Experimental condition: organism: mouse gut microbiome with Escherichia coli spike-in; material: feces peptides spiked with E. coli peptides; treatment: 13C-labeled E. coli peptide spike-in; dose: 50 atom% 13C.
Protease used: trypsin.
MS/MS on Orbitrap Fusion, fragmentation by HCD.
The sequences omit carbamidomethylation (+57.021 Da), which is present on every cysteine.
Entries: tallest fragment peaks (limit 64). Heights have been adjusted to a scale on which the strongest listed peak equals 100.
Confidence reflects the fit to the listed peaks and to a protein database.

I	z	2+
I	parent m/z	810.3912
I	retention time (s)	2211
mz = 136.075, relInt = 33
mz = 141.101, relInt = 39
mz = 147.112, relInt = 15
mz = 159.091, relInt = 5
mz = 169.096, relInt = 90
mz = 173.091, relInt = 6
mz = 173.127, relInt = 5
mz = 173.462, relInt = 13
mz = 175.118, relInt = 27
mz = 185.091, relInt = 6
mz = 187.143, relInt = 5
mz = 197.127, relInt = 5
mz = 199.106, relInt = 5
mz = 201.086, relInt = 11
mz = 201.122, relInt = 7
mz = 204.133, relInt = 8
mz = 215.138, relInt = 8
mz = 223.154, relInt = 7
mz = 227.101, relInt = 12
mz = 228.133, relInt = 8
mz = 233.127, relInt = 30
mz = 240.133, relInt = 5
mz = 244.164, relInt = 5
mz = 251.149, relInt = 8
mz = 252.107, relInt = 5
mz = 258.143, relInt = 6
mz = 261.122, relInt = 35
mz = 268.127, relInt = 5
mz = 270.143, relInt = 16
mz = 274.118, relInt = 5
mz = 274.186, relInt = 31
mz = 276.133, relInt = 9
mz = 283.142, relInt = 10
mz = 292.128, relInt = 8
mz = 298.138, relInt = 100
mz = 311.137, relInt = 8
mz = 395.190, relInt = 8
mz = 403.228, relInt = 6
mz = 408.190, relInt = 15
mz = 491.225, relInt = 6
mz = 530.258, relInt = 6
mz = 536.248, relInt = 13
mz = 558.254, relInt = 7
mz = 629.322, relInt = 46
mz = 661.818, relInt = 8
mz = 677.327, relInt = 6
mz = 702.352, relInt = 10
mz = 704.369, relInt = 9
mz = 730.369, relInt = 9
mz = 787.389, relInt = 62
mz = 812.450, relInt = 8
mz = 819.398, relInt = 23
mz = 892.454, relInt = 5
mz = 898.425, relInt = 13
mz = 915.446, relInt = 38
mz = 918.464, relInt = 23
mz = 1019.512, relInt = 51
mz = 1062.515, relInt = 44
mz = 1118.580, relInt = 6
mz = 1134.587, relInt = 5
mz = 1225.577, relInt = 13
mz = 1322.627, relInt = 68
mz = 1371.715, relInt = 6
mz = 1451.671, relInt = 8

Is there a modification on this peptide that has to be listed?
None.

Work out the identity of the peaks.
b3+ 298.138; b2+ 169.096; y11+ 1322.627; y7+ 787.389; y5+ 629.322; y9+ 1062.515; a2+ 141.101; y8+ 915.446; int PY 261.122; immonium Y 136.075; y2+ 274.186; int PY-CO 233.127; y1+ 175.118; a3+ 270.143; int PYF 408.190; int PYFQ 536.248; y10+ 1225.577; y8-NH3+ 898.425; int EP 227.101; int AE 201.086; int YF-CO 283.142; y6+ 730.369; int FQ 276.133; y12+ 1451.671; y11++ 661.818; int YF 311.137; b4+ 395.190; b5+ 558.254; int AE-CO 173.091; y3+ 403.228; a5+ 530.258; int TP 199.106

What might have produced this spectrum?
1. PAEPYFQGTPEEVR, probability 99%

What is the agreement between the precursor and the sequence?
The error is +3.2 ppm relative to the theoretical m/z of 810.3886.

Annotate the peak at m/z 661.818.
The signal at m/z 661.818 corresponds to y11++, namely the last 11 residues (PYFQGTPEEVR), charge 2+.

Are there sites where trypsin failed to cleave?
Zero missed sites.

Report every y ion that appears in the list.
y1, y2, y3, y5, y6, y7, y8, y9, y10, y11 and y12.